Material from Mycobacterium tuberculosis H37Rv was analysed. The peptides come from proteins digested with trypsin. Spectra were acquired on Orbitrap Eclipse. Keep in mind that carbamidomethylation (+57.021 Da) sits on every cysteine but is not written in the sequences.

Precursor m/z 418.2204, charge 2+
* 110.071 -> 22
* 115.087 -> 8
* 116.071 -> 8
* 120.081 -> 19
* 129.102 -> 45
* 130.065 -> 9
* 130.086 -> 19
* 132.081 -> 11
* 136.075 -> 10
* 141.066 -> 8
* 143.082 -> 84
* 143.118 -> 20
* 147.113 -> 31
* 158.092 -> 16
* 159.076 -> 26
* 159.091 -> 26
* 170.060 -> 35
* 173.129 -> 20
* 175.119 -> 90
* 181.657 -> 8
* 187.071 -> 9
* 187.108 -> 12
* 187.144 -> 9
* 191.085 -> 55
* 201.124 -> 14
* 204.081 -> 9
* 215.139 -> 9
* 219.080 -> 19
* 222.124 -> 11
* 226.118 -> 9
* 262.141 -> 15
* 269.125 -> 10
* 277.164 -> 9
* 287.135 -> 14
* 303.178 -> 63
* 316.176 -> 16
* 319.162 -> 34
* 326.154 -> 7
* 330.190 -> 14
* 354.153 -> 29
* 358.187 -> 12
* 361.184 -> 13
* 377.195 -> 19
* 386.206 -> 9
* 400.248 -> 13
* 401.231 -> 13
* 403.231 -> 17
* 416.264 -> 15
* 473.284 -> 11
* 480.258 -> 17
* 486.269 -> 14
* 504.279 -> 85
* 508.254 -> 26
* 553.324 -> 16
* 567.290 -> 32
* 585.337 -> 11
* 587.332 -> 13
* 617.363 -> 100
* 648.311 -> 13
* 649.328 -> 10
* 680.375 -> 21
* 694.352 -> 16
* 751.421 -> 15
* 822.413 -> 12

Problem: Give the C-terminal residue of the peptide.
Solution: Arginine, R.

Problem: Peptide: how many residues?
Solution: 7 amino acid residues.

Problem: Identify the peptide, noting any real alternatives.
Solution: {"SMITVER": "good, 95%"}

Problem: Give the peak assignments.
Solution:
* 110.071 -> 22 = n/a
* 115.087 -> 8 = n/a
* 116.071 -> 8 = n/a
* 120.081 -> 19 = n/a
* 129.102 -> 45 = n/a
* 130.065 -> 9 = n/a
* 130.086 -> 19 = n/a
* 132.081 -> 11 = n/a
* 136.075 -> 10 = n/a
* 141.066 -> 8 = n/a
* 143.082 -> 84 = n/a
* 143.118 -> 20 = n/a
* 147.113 -> 31 = n/a
* 158.092 -> 16 = y1-NH3+
* 159.076 -> 26 = n/a
* 159.091 -> 26 = n/a
* 170.060 -> 35 = n/a
* 173.129 -> 20 = n/a
* 175.119 -> 90 = y1+
* 181.657 -> 8 = n/a
* 187.071 -> 9 = n/a
* 187.108 -> 12 = n/a
* 187.144 -> 9 = n/a
* 191.085 -> 55 = a2+
* 201.124 -> 14 = n/a
* 204.081 -> 9 = n/a
* 215.139 -> 9 = n/a
* 219.080 -> 19 = b2+
* 222.124 -> 11 = n/a
* 226.118 -> 9 = n/a
* 262.141 -> 15 = n/a
* 269.125 -> 10 = n/a
* 277.164 -> 9 = n/a
* 287.135 -> 14 = y2-NH3+
* 303.178 -> 63 = n/a
* 316.176 -> 16 = n/a
* 319.162 -> 34 = n/a
* 326.154 -> 7 = n/a
* 330.190 -> 14 = n/a
* 354.153 -> 29 = n/a
* 358.187 -> 12 = n/a
* 361.184 -> 13 = n/a
* 377.195 -> 19 = n/a
* 386.206 -> 9 = y3-NH3+
* 400.248 -> 13 = n/a
* 401.231 -> 13 = n/a
* 403.231 -> 17 = y3+
* 416.264 -> 15 = n/a
* 473.284 -> 11 = n/a
* 480.258 -> 17 = n/a
* 486.269 -> 14 = y4-H2O+
* 504.279 -> 85 = y4+
* 508.254 -> 26 = n/a
* 553.324 -> 16 = n/a
* 567.290 -> 32 = n/a
* 585.337 -> 11 = n/a
* 587.332 -> 13 = n/a
* 617.363 -> 100 = y5+
* 648.311 -> 13 = n/a
* 649.328 -> 10 = n/a
* 680.375 -> 21 = n/a
* 694.352 -> 16 = n/a
* 751.421 -> 15 = n/a
* 822.413 -> 12 = n/a

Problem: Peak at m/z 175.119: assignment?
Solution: The ion y1+ accounts for m/z 175.119: the last residue (R), charge 1+.

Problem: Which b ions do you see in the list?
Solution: b2.

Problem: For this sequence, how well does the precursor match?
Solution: -0.8 ppm, based on a calculated m/z of 418.2207.

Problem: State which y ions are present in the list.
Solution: y1, y3, y4 and y5.